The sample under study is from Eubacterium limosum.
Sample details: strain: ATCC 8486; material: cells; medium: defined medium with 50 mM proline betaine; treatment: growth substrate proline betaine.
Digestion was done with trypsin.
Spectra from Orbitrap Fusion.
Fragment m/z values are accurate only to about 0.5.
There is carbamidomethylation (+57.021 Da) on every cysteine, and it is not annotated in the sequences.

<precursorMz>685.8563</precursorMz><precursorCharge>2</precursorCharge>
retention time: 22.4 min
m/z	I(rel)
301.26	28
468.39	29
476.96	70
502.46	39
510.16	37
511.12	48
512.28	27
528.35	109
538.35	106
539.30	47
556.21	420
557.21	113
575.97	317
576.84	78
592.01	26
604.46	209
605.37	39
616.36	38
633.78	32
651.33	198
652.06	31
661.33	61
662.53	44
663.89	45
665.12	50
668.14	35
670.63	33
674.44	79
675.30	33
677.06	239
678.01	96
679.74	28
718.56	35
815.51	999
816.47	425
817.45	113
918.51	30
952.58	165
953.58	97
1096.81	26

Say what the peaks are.
* 502.46 = y4
* 718.56 = y6
* 815.51 = y7
* 952.58 = y8
* 476.96 = y8²⁺
* 575.97 = y10²⁺
* 604.46 = y11²⁺
* 556.21 = b5
* 538.35 = b5-H2O
* 528.35 = a5
* 677.06 = prec-H2O²⁺
* 539.30 = b5-H2O M+1
* 557.21 = b5 M+1
* 816.47 = y7 M+1
* 953.58 = y8 M+1

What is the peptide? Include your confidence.
* YGPTHPSELLTR, 0.99